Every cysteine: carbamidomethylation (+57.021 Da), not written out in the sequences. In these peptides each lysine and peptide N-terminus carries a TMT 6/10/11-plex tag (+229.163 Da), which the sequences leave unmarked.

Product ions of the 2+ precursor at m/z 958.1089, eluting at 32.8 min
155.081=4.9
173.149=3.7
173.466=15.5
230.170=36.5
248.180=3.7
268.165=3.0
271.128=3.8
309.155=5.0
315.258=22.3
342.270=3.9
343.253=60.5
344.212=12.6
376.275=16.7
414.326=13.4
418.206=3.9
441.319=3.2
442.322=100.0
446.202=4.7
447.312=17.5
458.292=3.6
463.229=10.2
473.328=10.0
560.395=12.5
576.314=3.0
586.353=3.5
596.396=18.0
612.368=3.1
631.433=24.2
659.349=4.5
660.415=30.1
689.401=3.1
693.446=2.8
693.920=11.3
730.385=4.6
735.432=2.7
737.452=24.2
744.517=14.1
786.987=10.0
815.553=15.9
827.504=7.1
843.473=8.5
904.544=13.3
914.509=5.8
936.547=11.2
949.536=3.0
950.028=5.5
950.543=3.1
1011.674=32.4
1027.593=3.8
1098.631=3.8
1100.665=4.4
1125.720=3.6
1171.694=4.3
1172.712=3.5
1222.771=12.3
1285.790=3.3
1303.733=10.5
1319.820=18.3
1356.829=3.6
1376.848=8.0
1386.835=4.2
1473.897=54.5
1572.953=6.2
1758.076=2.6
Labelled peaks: 376.275 -> y1 | 447.312 -> y2 | 560.395 -> y3 | 631.433 -> y4 | 744.517 -> y5 | 815.553 -> y6 | 1011.674 -> y8 | 1125.720 -> y9 | 1222.771 -> y10 | 1319.820 -> y11 | 660.415 -> y11++ | 1376.848 -> y12 | 1473.897 -> y13 | 737.452 -> y13++ | 1572.953 -> y14 | 786.987 -> y14++ | 343.253 -> b1 | 442.322 -> b2 | 596.396 -> b4 | 693.446 -> b5 | 904.544 -> b7 | 1100.665 -> b9 | 1171.694 -> b10 | 315.258 -> a1 | 414.326 -> a2 | 155.081 -> internal-PG | 268.165 -> internal-PVA | 309.155 -> internal-PPN | 463.229 -> internal-PGPPN | 576.314 -> internal-PPNPVA | 230.170 -> whole tag
Possible identities: {"IVPGPPNPVAIALAK": "99%"}
Mods: only the fixed ones; Elemental formula: C85[13C]8H157N19[15N]2O21; Calculated monoisotopic mass: 1914.2072 Da; Error: -2.1 ppm; Intensity explained: 77%; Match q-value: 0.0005; Taxon: Chaetomium thermophilum

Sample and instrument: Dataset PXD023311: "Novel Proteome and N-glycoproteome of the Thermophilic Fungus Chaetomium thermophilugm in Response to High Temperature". Organism: Thermochaetoides thermophila. Experimental condition: strain: CGMCC 3.17990; material: mycelium; medium: CCM medium; time: 3 days growth; temperature: 30, 50 and 55 °C mixed in one TMT set; fraction: 16. Peptides were generated by digestion with trypsin. Mass spectrometer Q Exactive Plus, fragmentation HCD.